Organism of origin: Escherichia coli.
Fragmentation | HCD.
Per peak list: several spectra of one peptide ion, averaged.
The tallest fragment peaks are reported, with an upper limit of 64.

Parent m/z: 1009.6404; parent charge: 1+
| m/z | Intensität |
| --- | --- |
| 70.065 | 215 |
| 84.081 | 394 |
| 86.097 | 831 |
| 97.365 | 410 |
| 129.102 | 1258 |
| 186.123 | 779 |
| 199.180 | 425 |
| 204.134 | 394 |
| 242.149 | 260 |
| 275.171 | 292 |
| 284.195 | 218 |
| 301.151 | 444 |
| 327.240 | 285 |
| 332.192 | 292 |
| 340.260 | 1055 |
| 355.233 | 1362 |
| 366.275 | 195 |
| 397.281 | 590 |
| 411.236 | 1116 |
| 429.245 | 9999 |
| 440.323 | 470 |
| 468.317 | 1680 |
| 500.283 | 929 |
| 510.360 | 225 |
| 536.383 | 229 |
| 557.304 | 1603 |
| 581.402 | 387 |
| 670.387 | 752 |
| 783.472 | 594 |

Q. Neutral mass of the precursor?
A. 1008.633 Da, the result of (m/z minus 1.00728) times 1.

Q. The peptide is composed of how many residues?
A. 11 residues.

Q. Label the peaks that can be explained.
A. 70.065 -> imm(P), 84.081 -> imm(K-NH3), 86.097 -> imm(L/I), 129.102 -> y1-H2O, 186.123 -> y2-H2O, 199.180 -> a2, 204.134 -> y2, 242.149 -> int(LGA), 275.171 -> y3, 284.195 -> int(LLG), 332.192 -> y4, 340.260 -> b3, 355.233 -> int(LLGA), 397.281 -> int(ILLG), 429.245 -> y5, 500.283 -> y6, 510.360 -> b5, 557.304 -> y7, 581.402 -> b6, 670.387 -> y8, 783.472 -> y9

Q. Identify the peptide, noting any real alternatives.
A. IILLGAPGAGK
Chance of being right: 99%
Runners-up: none

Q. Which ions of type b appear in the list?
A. b3, b5 and b6.

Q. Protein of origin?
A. Adenylate kinase (adk, P69441), residues 3 to 13.

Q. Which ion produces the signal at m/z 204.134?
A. At m/z 204.134 the ion is y2, which denotes the last 2 residues (GK), charge 1+.